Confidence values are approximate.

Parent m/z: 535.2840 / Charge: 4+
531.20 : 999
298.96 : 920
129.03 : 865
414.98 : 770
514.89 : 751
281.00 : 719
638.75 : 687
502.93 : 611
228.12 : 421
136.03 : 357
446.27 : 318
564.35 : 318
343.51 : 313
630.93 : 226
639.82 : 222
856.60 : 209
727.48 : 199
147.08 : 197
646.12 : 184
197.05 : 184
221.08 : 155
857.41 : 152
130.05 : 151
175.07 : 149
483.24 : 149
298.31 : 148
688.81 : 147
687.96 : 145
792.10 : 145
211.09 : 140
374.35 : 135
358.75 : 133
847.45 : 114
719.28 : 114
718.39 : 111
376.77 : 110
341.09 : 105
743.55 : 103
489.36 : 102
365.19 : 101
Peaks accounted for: y1 +R at 175.07; y7(2+) at 446.27; y8(2+) +H at 514.89; y9(2+) +V at 564.35; y9(3+) at 376.77; y10(2+) +Y at 646.12; y11(2+) +Y at 727.48; y12(2+) +E at 792.10; y13(2+) +E at 856.60; b3 +QLG at 298.96; b6(2+) or y8(3+) at 343.51; b14(2+) or y13-H2O(2+) at 847.45; immonium Y at 136.03
Proposed sequence: QLGKEEYYVHYIGLNRR
Probability correct: 0.99
Not ruled out: none
Modified residues: none
Monoisotopic mass: 2137.1069 Da
Cleavages seen: 9 of 16
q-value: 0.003
Neutral mass: 2137.107 Da

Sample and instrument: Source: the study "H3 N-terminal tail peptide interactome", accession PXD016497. Taxon: Xenopus laevis. Experimental condition: material: egg extract; extract: biotinylated H3.3 N-terminal tail peptide pull-down, streptavidin beads. The peptides result from digestion with trypsin. Fragmentation: HCD; instrument: Orbitrap Fusion. Low-resolution MS/MS; allow 0.5 m/z on fragment masses.